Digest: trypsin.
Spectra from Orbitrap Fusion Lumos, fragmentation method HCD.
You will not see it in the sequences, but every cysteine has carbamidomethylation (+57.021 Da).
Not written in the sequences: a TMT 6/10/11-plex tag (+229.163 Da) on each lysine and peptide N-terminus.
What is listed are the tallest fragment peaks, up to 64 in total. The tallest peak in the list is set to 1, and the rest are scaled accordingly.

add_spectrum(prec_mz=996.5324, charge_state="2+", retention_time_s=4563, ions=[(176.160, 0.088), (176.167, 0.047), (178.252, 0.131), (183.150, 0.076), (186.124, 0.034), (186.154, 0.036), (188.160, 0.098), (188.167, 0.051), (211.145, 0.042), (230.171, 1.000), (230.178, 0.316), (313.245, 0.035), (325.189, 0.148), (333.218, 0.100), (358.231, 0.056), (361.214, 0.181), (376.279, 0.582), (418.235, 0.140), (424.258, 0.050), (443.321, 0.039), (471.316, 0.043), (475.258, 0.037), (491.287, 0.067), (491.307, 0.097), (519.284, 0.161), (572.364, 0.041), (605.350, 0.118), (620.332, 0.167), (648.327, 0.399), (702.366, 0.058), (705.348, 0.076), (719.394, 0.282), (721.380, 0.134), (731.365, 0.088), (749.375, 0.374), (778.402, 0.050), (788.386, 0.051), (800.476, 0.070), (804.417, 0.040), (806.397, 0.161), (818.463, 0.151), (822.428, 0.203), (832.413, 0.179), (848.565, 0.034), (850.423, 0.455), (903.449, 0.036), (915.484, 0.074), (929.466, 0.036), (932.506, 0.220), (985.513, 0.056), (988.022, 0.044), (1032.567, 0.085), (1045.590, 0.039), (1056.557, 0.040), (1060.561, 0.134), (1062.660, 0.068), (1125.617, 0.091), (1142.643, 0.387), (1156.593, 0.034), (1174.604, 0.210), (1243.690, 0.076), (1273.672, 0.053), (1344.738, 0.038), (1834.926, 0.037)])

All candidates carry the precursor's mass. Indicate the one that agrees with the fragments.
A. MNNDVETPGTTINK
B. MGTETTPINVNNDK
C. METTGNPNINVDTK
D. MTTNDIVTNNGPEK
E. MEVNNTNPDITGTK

Answer B: MGTETTPINVNNDK.

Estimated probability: 99%
Peaks accounted for: internal PI-CO at 183.15 | internal PI at 211.15 | whole tag at 230.17 | internal PIN at 325.19 | a1 at 333.22 | b1 at 361.21 | y1 at 376.28 | b2 at 418.24 | internal PINV at 424.26 | a3 at 491.29 | y2 at 491.31 | b3 at 519.28 | y3 at 605.35 | a4 at 620.33 | b4 at 648.33 | y4-NH3 at 702.37 | y4 at 719.39 | a5 at 721.38 | b5-H2O at 731.37 | b5 at 749.38 | y5 at 818.46 | a6 at 822.43 | b6-H2O at 832.41 | b6 at 850.42 | y6-NH3 at 915.48 | b7-H2O at 929.47 | y6 at 932.51 | p-NH3(2+) at 988.02 | a8 at 1032.57 | y7 at 1045.59 | b8 at 1060.56 | y8-NH3 at 1125.62 | y8 at 1142.64 | b9-H2O at 1156.59 | b9 at 1174.60 | y9 at 1243.69 | b10 at 1273.67 | y10 at 1344.74